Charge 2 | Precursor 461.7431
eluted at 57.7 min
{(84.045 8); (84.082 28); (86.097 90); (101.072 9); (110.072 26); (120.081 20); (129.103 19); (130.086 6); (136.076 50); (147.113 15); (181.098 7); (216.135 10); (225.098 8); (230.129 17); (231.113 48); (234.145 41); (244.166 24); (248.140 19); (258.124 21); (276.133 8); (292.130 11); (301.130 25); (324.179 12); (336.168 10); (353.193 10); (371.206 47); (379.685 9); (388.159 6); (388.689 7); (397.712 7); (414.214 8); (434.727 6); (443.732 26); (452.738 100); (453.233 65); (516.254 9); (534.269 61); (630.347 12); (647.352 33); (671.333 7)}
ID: QFIYHSK
Certainty: 0.99
Other possibilities: nothing close
Formula: C44H63N11O11; Calculated mass: 921.4709 Da; Mass error: +0.9 ppm; Matched intensity: 84%; Taxon: Saccharomyces cerevisiae
Ions assigned: 147.113 [y1], 234.145 [y2], 371.206 [y3], 534.269 [y4], 647.352 [y5], 324.179 [y5++], 397.712 [y6++], 276.133 [b2], 388.689 [b6++], 129.103 [y1-H2O], 130.086 [y1-NH3], 216.135 [y2-H2O], 353.193 [y3-H2O], 516.254 [y4-H2O], 258.124 [b2-H2O], 671.333 [b5-H2O], 336.168 [b5-H2O++], 379.685 [b6-H2O++], 101.072 [a1], 248.140 [a2], 452.738 [prec-H2O++], 453.233 [prec-NH3++], 225.098 [int HS], 301.130 [int YH], 388.159 [int YHS], 414.214 [int IYH], 84.045 [imm. Q-NH3], 84.082 [imm. K-NH3], 86.097 [imm. L/I], 110.072 [imm. H], 120.081 [imm. F], 136.076 [imm. Y]

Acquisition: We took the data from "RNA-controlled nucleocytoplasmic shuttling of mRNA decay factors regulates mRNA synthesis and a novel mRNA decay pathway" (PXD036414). Sample: Saccharomyces cerevisiae. Sample conditions: treatment: anti-FLAG pull-down (bait Xrn1-FLAG); extract: SDS-PAGE in-gel tryptic digest. Protease for the digest: trypsin. Fragmentation by HCD; spectra measured on Q Exactive.